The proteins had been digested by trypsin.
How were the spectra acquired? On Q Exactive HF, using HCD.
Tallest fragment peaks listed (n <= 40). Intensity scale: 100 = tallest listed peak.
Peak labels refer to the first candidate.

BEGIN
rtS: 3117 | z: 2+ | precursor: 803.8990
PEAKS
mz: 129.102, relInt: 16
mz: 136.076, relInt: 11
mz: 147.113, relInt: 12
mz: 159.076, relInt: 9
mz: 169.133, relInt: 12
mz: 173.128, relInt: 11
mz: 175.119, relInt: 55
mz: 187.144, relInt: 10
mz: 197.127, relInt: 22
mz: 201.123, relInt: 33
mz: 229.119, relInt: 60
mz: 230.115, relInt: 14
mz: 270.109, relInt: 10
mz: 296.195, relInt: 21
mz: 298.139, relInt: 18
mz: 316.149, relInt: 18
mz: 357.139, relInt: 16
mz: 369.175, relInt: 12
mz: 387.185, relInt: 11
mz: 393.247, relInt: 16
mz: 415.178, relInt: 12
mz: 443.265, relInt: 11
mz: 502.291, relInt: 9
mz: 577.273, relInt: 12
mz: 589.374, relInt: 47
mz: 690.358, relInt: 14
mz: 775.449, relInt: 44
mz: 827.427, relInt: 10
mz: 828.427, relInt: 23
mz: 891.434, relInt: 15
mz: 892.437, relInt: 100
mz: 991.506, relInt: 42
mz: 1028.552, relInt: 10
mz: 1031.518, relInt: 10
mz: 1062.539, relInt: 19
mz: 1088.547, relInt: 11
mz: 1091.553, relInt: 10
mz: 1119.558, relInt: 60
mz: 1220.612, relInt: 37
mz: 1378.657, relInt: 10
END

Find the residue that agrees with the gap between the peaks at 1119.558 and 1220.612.
The gap equals 101.054 and corresponds to threonine (T), which has a residue mass of 101.048.

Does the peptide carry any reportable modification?
No modifications to list.

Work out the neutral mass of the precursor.
1605.783 Da, the result of (m/z minus 1.00728) times 2.

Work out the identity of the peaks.
y1 +R (175.119) | y4 +VLD (502.291) | y8 (892.437) | y9 +V (991.506) | y10 +A (1062.539) | y11 +G (1119.558) | y12 +T (1220.612) | y14 +SA (1378.657) | b2 +ID (229.119) | b3 +S (316.149) | b4 +A (387.185) | b3-18 (298.139) | b4-18 (369.175) | a2 (201.123) | internal SA (159.076) | internal ATG (230.115)

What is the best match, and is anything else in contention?
IDSATGAVSTDSVLDR
Estimated confidence: very high, 99%

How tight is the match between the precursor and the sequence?
The error is -0.7 ppm relative to the theoretical m/z of 803.8996.

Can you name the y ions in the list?
y1, y4, y8, y9, y10, y11, y12 and y14.

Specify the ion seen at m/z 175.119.
The ion y1 accounts for m/z 175.119: the last residue (R), charge 1+.

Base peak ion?
The signal at m/z 892.437 is annotated y8: the last 8 residues (STDSVLDR), charge 1+.